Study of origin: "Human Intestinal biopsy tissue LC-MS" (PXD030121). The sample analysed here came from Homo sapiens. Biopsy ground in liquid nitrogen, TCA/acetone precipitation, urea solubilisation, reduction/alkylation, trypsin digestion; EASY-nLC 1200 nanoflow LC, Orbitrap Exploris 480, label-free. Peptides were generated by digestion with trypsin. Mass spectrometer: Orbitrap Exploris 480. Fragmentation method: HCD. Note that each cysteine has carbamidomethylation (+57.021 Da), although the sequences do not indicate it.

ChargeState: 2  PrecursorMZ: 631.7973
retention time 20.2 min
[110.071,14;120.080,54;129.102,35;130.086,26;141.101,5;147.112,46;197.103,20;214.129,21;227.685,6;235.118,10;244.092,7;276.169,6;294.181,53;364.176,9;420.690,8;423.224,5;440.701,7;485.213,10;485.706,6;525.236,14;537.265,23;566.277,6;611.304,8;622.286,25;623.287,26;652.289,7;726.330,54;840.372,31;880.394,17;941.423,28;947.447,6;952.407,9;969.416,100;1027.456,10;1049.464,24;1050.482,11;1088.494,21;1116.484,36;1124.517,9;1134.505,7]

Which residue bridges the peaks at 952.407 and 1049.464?
Between the peaks lies a gap of 97.057, matching proline (P), for which the residue mass is 97.053.

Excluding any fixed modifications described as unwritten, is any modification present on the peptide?
The answer is no.

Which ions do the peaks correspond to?
147.112 y1, 294.181 y2, 423.224 y3, 537.265 y4, 652.289 y5, 952.407 y7, 1049.464 y8, 525.236 y8++, 214.129 b2, 611.304 b5, 726.330 b6, 840.372 b7, 420.690 b7++, 969.416 b8, 485.213 b8++, 1116.484 b9, 129.102 y1-H2O, 130.086 y1-NH3, 276.169 y2-H2O, 197.103 b2-NH3, 941.423 a8, 1088.494 a9, 623.287 prec-NH3++, 244.092 int(NE), 120.080 imm F

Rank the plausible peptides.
{"GRPNWDNEFK": "very high"}

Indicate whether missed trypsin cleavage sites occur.
No missed sites.

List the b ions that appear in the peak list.
b2, b5, b6, b7, b8 and b9.

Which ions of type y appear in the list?
y1, y2, y3, y4, y5, y7 and y8.

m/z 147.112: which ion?
The annotation at m/z 147.112 is y1, which stands for the last residue (K), charge 1+.